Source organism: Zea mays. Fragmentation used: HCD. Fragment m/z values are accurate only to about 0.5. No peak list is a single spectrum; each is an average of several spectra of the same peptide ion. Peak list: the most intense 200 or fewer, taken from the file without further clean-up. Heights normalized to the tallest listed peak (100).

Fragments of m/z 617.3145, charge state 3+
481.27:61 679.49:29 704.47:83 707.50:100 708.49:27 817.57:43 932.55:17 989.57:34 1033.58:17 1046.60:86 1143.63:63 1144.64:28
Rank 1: HDLDLLPGGDLTEIGER - fairly confident
Modifications: none
Calculated mass: 1848.9218 Da
Bond coverage: 7 of 16
Order taken from the database: H1-D4, T12-R17
Peak assignments:
m/z 707.50: b6
m/z 1046.60: y10
m/z 704.47: y6
m/z 1143.63: y11
m/z 481.27: b4
m/z 817.57: y7
m/z 989.57: y9
m/z 679.49: a6
m/z 1144.64: y11 isotope
m/z 708.49: b6 isotope
m/z 1033.58: b10
m/z 932.55: y8